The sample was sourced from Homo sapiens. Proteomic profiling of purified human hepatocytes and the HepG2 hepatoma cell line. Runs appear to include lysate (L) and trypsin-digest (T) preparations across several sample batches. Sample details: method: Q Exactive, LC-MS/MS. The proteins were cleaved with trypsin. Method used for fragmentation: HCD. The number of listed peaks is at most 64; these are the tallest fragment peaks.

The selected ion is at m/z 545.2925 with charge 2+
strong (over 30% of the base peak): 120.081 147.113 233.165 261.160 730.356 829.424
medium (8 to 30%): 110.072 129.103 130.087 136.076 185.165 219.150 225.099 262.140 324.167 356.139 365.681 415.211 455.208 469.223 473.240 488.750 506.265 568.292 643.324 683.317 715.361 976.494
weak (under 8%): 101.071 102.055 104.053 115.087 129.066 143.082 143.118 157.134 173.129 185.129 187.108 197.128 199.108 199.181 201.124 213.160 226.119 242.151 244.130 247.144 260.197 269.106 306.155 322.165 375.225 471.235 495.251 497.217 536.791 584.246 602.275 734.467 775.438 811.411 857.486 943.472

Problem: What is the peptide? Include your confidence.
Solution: LFVSHMIDK
Confidence: 0.99

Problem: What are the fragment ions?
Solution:
ion	m/z
y1 +K	147.11
y2 +D	262.14
y3 +I	375.23
y4 +M	506.27
y5 +H	643.32
y5++	322.17
y6 +S	730.36
y6++	365.68
y7 +V	829.42
y8 +F	976.49
y8++	488.75
b2 +LF	261.16
b6	715.36
b8 +ID	943.47
y1-H2O	129.10
y1-NH3	130.09
y2-H2O	244.13
y7-H2O	811.41
a2	233.17
VS internal	187.11
FV-CO internal	219.15
SH internal	225.10
FV internal	247.14
HM internal	269.11
VSH-H2O internal	306.16
VSH internal	324.17
SHM internal	356.14
VSHM internal	455.21
SHMI internal	469.22
FVSH internal	471.24
HMID internal	497.22
Imm-M	104.05
Imm-H	110.07
Imm-F	120.08

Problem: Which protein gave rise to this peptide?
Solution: Cytochrome P450 2J2 (CYP2J2, P51589), residues 256 to 264.